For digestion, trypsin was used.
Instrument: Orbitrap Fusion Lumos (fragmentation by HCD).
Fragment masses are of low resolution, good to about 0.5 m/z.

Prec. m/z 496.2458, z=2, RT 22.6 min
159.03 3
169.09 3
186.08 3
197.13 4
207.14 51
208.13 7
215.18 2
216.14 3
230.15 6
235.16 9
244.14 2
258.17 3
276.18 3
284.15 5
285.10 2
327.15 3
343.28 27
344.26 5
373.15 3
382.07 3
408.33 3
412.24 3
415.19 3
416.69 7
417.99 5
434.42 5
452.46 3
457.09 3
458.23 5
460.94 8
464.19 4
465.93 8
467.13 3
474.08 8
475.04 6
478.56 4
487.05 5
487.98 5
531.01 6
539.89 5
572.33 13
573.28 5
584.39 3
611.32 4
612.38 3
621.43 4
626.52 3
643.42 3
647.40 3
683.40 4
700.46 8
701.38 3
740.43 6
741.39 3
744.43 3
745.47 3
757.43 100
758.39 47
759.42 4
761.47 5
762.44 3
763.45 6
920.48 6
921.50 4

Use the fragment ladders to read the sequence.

The precursor has m/z 496.2458 and charge 2+, which gives a neutral mass of 990.477 Da.

The y-ion series, read from the C-terminus, with a start of 19.018 (water plus a proton):
y ion 343.28: +324.26 = an unresolved gap
y ion 458.23: +114.95 = D
y ion 572.33: +114.10 = N
y ion 700.46: +128.13 = K/Q
y ion 757.43: +56.97 = G
y ion 920.48: +163.05 = Y
From the last y ion to the whole peptide (MH+): 71.00 = A

Together the steps give AYG(K/Q)ND(324.26 Da), with each open stretch written as its mass.

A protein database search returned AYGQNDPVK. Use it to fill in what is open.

The gap of 324.26 is PVK, calculated 324.216.
Its calculated mass is 990.477 Da, and the precursor gives 990.477.

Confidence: 99%
Fragment annotation:
a2+ 207.14
b2+ 235.16
y3+ 343.28
y4+ 458.23
y5+ 572.33
y5+ 13C 573.28
y6-NH3+ 683.40
y6+ 700.46
y6+ 13C 701.38
y7-NH3+ 740.43
y7-NH3+ 13C 741.39
y7+ 757.43
y7+ 13C 758.39
y8+ 920.48
y8+ 13C 921.50